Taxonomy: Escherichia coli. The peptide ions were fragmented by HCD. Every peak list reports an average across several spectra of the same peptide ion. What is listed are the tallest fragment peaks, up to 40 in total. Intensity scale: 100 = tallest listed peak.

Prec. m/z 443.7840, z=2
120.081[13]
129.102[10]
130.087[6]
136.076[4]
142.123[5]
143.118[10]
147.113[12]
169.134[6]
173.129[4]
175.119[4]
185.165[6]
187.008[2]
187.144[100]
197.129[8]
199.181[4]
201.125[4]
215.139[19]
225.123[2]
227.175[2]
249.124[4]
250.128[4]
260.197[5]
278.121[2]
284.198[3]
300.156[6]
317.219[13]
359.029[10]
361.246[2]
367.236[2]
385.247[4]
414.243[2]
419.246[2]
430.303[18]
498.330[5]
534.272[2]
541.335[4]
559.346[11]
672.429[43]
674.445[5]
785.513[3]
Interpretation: TLLELGIK (prob. 99%)
Calculated mass: 885.5535 Da; Intensity explained: 72%; Source protein: Acetyl-coenzyme A synthetase (acs, P27550); Protein positions: 123-130; Order taken from the database: none
Fragment ions:
120.081[13] (?)
129.102[10] (y1-H2O)
130.087[6] (y1-NH3)
136.076[4] (?)
142.123[5] (?)
143.118[10] (?)
147.113[12] (y1)
169.134[6] (?)
173.129[4] (?)
175.119[4] (?)
185.165[6] (?)
187.008[2] (?)
187.144[100] (a2)
197.129[8] (b2-H2O)
199.181[4] (internal-LL-CO)
201.125[4] (?)
215.139[19] (b2)
225.123[2] (?)
227.175[2] (internal-LL)
249.124[4] (?)
250.128[4] (?)
260.197[5] (y2)
278.121[2] (?)
284.198[3] (internal-LGI)
300.156[6] (internal-ELG)
317.219[13] (y3)
359.029[10] (?)
361.246[2] (?)
367.236[2] (?)
385.247[4] (?)
414.243[2] (?)
419.246[2] (?)
430.303[18] (y4)
498.330[5] (?)
534.272[2] (?)
541.335[4] (y5-H2O)
559.346[11] (y5)
672.429[43] (y6)
674.445[5] (?)
785.513[3] (y7)